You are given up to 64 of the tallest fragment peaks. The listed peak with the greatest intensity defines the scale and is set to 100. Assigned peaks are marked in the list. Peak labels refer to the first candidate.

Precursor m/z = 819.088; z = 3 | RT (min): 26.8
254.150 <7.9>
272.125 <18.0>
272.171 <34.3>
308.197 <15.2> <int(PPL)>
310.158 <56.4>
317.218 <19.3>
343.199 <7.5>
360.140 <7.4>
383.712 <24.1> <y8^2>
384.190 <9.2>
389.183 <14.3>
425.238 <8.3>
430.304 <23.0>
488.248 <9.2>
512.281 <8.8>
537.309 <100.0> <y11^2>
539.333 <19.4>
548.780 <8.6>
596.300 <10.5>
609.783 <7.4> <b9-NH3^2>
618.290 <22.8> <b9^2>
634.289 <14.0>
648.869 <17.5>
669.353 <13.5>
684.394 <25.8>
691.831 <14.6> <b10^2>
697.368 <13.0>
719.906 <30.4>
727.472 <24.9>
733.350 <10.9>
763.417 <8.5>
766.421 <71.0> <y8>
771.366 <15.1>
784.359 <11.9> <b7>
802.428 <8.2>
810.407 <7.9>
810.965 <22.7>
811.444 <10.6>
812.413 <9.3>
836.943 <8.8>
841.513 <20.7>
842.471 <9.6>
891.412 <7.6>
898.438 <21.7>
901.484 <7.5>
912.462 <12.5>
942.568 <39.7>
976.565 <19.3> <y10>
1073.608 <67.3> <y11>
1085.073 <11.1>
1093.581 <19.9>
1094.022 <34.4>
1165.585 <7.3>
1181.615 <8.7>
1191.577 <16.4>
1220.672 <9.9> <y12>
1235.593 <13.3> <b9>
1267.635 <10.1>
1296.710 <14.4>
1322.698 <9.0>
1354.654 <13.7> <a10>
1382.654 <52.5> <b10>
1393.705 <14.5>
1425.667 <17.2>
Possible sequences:
* ASEPERNPK[+226.0776]FPPLPGPAPTAR, probability 0.35
Observed mass: 2454.242 Da

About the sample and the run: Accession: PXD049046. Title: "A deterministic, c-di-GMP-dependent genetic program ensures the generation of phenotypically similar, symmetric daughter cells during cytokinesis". The sample was sourced from Myxococcus xanthus. Conditions of this sample: material: cells; treatment: biotin 100 µM and cephalexin 35 µg/ml; time: 4 h; medium: 1% CTT liquid medium; extract: streptavidin enrichment of biotinylated proteins, on-bead tryptic digest. Protease for the digest: trypsin. Run on Orbitrap Exploris 480, fragmented with HCD.